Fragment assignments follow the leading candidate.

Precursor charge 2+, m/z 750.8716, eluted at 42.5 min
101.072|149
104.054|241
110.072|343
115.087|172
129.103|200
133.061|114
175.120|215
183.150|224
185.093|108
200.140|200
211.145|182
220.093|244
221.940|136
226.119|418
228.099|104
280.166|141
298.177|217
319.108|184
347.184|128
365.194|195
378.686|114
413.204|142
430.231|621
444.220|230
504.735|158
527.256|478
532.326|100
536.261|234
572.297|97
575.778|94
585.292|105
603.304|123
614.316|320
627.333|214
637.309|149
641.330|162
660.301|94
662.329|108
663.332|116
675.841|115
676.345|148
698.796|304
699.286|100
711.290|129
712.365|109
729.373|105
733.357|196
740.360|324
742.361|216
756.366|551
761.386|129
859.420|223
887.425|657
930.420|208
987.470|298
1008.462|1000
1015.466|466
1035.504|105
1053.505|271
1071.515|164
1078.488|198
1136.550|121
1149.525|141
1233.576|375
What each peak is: 133.061 (y1 +N), 220.093 (y2 +S), 430.231 (y4 +PL), 614.316 (y6 +PS), 761.386 (y7 +F), 1035.504 (y9 +HH), 1136.550 (y10 +T), 637.309 (y11^2 +H), 365.194 (b3 +NLH), 603.304 (b5 +TH), 740.360 (b6 +H), 887.425 (b7 +F), 444.220 (b7^2), 1071.515 (b9 +PS), 536.261 (b9^2), 641.330 (b11^2 +PL), 413.204 (y4-17), 347.184 (b3-18), 585.292 (b5-18), 1053.505 (b9-18), 527.256 (b9-18^2), 575.778 (b10-18^2), 675.841 (b12-18^2), 200.140 (a2), 712.365 (a6), 742.361 (precursor-17^2), 183.150 (int PL-28), 185.093 (int PS), 211.145 (int PL), 280.166 (int SPL-18), 298.177 (int SPL), 110.072 (H immonium), 676.345 (b12-18^2 iso1)
Ranking:
  NLHTHHFPSPLSN (0.99)
Modifications: none
Chemical formula: C67H97N21O19
Precursor error: +1.1 ppm
Cleavages seen: 9 of 12
Protein's organism: Homo sapiens
Measured neutral mass: 1499.729 Da
Residues whose order the peaks leave open: N1-L2, P8-S9, P10-L11

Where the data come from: Organism of origin: Homo sapiens. Sample conditions: material: bladder tissue; method: LC-MS/MS, Q Exactive HF. Fragmentation by HCD.